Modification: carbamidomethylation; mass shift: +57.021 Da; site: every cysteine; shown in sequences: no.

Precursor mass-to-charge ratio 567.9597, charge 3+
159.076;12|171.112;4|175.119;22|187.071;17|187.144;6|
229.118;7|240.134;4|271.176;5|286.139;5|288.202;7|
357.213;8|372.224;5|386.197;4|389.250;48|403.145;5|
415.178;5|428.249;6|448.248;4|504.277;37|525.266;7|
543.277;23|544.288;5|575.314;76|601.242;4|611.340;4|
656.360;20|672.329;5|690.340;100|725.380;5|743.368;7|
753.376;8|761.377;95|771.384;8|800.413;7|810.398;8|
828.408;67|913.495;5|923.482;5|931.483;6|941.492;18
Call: KVEADLDGLADADTIR [99%]
Mods: none
Calculated monoisotopic mass: 1700.8581 Da
Intensity explained: 95%
Cleavages seen: 13 of 15
From protein: Aldolase (SPO1886, Q5LS82)
Taxon: Ruegeria pomeroyi
Observed mass: 1700.857 Da
Order taken from the database: K1-E3
Peaks accounted for: y1 (175.119), y2 (288.202), y3 (389.250), y4 (504.277), y5 (575.314), y6 (690.340), y7 (761.377), y9 (931.483), b3 (357.213), b4 (428.249), b5 (543.277), b6 (656.360), b7 (771.384), b7 2+ (386.197), b8 (828.408), b9 (941.492), y2-NH3 (271.176), y3-NH3 (372.224), y6-H2O (672.329), y7-H2O (743.368), b5-H2O (525.266), b7-H2O (753.376), b8-H2O (810.398), b9-H2O (923.482), a8 (800.413), a9 (913.495), int AD-CO (159.076), int GL (171.112), int AD (187.071), int VE (229.118), int LDG (286.139), int DADT (403.145), int VEAD (415.178)

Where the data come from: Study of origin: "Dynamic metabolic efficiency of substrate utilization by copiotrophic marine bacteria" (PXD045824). The study covers Alteromonas macleodii and Ruegeria pomeroyi DSS-3. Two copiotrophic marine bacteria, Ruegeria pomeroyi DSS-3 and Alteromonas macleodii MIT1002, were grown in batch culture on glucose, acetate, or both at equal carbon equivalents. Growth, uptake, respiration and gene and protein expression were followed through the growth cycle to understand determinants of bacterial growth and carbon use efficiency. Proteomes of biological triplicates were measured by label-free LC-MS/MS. Sample conditions: strain: DSS-3; material: cells; medium: acetate. The protein sample was treated with trypsin for digestion. The spectra were recorded on Orbitrap Fusion.